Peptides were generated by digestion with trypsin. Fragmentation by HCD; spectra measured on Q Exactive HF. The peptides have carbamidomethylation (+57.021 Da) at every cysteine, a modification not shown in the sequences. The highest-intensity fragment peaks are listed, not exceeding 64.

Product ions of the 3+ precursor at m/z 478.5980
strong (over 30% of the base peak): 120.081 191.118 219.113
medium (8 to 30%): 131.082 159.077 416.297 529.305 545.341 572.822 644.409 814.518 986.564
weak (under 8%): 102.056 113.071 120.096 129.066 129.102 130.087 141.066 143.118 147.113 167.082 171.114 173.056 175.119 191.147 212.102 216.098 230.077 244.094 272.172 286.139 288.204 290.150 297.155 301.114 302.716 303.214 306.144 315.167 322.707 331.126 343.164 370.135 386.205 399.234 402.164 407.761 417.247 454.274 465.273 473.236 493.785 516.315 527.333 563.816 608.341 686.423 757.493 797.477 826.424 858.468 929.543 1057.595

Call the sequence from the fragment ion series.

The 3+ precursor at m/z 478.5980 corresponds to a neutral mass of 1432.772 Da.

The y series is read from the C-terminus and starts from water plus a proton (19.018):
y1 147.113: +128.095 = K
y2 303.214: +156.101 = R
y3 416.297: +113.083 = L/I
y4 545.341: +129.044 = E
y5 644.409: +99.068 = V
y6 757.493: +113.084 = L/I
y7 814.518: +57.025 = G
y8 929.543: +115.025 = D
y9 986.564: +57.021 = G
y10 1057.595: +71.031 = A
Mass difference, last y ion to MH+: 376.18 = unidentified residues

b series (read from the N-terminus; start 1.007, a proton):
b2 219.113: +218.106 = possibly A + F
b3 290.150: +71.037 = A

Between the cleavages of b 290.150 and y 1057.595, by the precursor mass: 87.04 = S

What the steps support is [gap 218.106]ASAGDGLVELRK; they leave the rest open. Any L could be I.

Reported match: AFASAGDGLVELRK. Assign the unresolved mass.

The gap of 218.106 is AF, calculated 218.106.
Its calculated mass is 1432.767 Da, and the precursor gives 1432.772.

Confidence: very strong, 99%
Matched peaks:
m/z 102.056: immonium E
m/z 120.081: immonium F
m/z 129.066: internal AG
m/z 129.102: y1-H2O
m/z 130.087: y1-NH3
m/z 131.082: internal AS-CO
m/z 141.066: internal AS-H2O
m/z 143.118: internal GL-CO
m/z 147.113: y1
m/z 159.077: internal AS
m/z 171.114: internal GL
m/z 173.056: internal GD
m/z 191.118: a2
m/z 216.098: internal SAG
m/z 219.113: b2
m/z 230.077: internal GDG
m/z 244.094: internal AGD
m/z 286.139: internal DGL
m/z 290.150: b3
m/z 301.114: internal AGDG
m/z 303.214: y2
m/z 306.144: internal FAS
m/z 322.707: y5^2
m/z 331.126: internal SAGD
m/z 343.164: internal GDGL
m/z 399.234: internal ELR
m/z 407.761: y7^2
m/z 416.297: y3
m/z 465.273: y8^2
m/z 493.785: y9^2
m/z 527.333: y4-H2O
m/z 529.305: y10^2
m/z 545.341: y4
m/z 563.816: y11-H2O^2
m/z 572.822: y11^2
m/z 608.341: y12^2
m/z 644.409: y5
m/z 757.493: y6
m/z 814.518: y7
m/z 929.543: y8
m/z 986.564: y9
m/z 1057.595: y10